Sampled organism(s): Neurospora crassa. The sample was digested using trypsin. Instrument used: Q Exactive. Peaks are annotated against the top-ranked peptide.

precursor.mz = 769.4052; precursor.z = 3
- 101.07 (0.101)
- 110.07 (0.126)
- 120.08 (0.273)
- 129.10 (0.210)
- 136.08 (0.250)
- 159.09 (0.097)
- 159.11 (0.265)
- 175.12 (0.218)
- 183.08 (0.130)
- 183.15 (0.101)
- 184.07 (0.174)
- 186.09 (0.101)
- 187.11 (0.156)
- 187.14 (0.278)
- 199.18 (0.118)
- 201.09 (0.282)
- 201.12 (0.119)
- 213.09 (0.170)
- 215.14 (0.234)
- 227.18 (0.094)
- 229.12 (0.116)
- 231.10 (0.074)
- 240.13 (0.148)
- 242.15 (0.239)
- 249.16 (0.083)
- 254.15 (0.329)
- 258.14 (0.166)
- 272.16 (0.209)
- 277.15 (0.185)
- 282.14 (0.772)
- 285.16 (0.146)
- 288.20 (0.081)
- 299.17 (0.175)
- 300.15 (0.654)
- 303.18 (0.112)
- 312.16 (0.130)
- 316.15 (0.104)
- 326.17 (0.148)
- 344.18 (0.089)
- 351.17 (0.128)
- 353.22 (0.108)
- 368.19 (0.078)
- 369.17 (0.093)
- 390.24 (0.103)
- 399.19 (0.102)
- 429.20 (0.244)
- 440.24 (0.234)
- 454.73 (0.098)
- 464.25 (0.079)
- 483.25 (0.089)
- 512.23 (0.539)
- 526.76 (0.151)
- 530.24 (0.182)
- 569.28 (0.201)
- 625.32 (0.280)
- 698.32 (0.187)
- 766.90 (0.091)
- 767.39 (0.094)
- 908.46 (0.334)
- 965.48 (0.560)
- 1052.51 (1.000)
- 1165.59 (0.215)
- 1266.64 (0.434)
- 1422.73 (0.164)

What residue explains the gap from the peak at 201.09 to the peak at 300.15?
The residue mass of valine (V) is 99.07, which matches the gap of 99.06.

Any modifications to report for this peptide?
Yes, the peptide carries acetylation on the N-terminus.

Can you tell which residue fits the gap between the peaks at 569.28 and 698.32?
Gap 129.04: glutamate (E), residue mass 129.04.

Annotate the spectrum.
m/z 175.12: y1+
m/z 303.18: y2+
m/z 440.24: y3+
m/z 569.28: y4+
m/z 698.32: y5+
m/z 908.46: y7+
m/z 454.73: y7++
m/z 965.48: y8+
m/z 483.25: y8++
m/z 1052.51: y9+
m/z 526.76: y9++
m/z 1165.59: y10+
m/z 1266.64: y11+
m/z 1422.73: y13+
m/z 201.09: b2+
m/z 300.15: b3+
m/z 429.20: b4+
m/z 530.24: b5+
m/z 766.90: y14-H2O++
m/z 767.39: y14-NH3++
m/z 183.08: b2-H2O+
m/z 282.14: b3-H2O+
m/z 512.23: b5-H2O+
m/z 625.32: b6-H2O+
m/z 272.16: a3+
m/z 159.11: internal SV-CO
m/z 186.09: internal QG
m/z 187.11: internal SV
m/z 187.14: internal TL-CO
m/z 199.18: internal LL-CO
m/z 201.12: internal VT
m/z 213.09: internal ET-H2O
m/z 215.14: internal TL
m/z 227.18: internal LL
m/z 229.12: internal VE
m/z 231.10: internal ET
m/z 240.13: internal GVT-H2O
m/z 242.15: internal LQ
m/z 258.14: internal GVT
m/z 285.16: internal QGV
m/z 299.17: internal LQG
m/z 316.15: internal SVE
m/z 326.17: internal ETL-H2O
m/z 344.18: internal ETL
m/z 101.07: imm. Q
m/z 110.07: imm. H

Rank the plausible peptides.
  (+42.01)-ASVETLLQGVTISGPIEEHQR [99%]

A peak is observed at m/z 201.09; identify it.
Ion: b2+. m/z: 201.09. Corresponds to the first 2 residues (AS), charge 1+.

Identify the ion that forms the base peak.
The ion y9+ accounts for m/z 1052.51: the last 9 residues (SGPIEEHQR), charge 1+.

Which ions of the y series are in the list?
y1, y2, y3, y4, y5, y7, y8, y9, y10, y11 and y13.